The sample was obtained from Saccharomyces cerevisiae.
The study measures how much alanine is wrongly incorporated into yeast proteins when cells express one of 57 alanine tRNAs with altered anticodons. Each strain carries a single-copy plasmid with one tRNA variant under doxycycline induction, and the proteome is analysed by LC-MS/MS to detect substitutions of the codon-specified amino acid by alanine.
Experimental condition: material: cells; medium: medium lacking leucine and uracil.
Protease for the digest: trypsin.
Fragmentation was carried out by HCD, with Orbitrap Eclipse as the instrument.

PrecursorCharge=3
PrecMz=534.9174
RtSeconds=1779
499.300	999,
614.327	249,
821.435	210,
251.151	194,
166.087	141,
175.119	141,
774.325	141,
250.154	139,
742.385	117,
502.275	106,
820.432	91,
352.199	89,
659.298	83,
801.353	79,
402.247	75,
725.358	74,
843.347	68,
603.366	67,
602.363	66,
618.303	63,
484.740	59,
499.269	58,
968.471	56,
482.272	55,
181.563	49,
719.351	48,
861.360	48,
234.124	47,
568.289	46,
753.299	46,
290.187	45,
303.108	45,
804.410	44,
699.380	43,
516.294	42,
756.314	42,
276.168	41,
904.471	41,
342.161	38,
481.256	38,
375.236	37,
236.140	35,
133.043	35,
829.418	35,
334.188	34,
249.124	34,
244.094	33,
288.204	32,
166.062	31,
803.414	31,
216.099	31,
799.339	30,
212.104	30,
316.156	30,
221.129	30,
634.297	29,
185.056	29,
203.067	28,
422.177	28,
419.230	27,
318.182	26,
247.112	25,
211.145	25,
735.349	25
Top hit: LHTFC[+57.0215]DSQDPNLR (confidence 0.99)
Molecular formula: C67H103N21O23S
Error: +2.9 ppm
Bond coverage: 11 of 12
Protein match: AP-3 complex subunit delta (APL5, Q08951)
Measured neutral mass: 1601.730 Da
Order not fixed by the main ion series: L1-H2
Fragment ions: 499.300 -> y4+, 614.327 -> y5+, 251.151 -> b2+, 175.119 -> y1+, 774.325 -> b6+, 250.154 -> y4++, 742.385 -> y6+, 352.199 -> b3+, 659.298 -> b5+, 402.247 -> y3+, 725.358 -> y6-NH3+, 843.347 -> b7-H2O+, 499.269 -> b4+, 482.272 -> y4-NH3+, 861.360 -> b7+, 756.314 -> b6-H2O+, 481.256 -> b4-H2O+, 133.043 -> immonium C(cam), 829.418 -> y7+, 334.188 -> b3-H2O+, 249.124 -> TF internal, 244.094 -> QD internal, 288.204 -> y2+, 216.099 -> SQ internal, 212.104 -> PN internal, 221.129 -> TF-CO internal, 185.056 -> DS-H2O internal, 203.067 -> DS internal, 422.177 -> b7-H2O++